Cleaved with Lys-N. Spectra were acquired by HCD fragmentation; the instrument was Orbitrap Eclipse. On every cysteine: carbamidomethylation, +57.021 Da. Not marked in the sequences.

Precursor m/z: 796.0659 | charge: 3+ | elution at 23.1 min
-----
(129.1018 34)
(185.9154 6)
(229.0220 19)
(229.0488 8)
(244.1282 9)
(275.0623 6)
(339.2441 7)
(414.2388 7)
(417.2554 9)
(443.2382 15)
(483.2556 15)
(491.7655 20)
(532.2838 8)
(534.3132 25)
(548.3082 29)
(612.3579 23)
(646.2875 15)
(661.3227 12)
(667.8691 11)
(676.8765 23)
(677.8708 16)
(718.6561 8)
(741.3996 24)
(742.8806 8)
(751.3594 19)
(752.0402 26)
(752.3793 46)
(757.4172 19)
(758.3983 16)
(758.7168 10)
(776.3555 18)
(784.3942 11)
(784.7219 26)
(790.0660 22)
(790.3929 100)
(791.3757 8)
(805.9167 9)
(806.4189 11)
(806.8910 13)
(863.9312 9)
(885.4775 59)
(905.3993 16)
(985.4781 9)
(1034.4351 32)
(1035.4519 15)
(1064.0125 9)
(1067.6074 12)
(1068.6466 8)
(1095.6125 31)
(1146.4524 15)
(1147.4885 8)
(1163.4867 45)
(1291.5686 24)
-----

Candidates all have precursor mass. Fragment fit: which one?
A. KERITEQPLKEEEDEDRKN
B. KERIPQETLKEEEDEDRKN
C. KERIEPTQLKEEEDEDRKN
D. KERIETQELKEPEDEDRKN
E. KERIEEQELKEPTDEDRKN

Option A.

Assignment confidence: very strong
Marked peaks: 790.3929 parent-NH3+++, 885.4775 b7, 1163.4867 y9, 1034.4351 y8, 1095.6125 b9, 548.3082 b9++, 1291.5686 y10, 741.3996 b12++, 676.8765 b11++, 612.3579 b10++, 790.0660 parent-H2O+++, 491.7655 b8++, 757.4172 b6, 751.3594 y12++, 776.3555 y6, 905.3993 y7, 646.2875 y10++, 483.2556 b8-NH3++, 1146.4524 y9-NH3, 443.2382 b7++, 661.3227 y5, 806.4189 b13++ isotope, 667.8691 b11-H2O++, 805.9167 b13++, 417.2554 y3, 985.4781 b16++, 244.1282 y2-NH3, 532.2838 y4, 414.2388 b3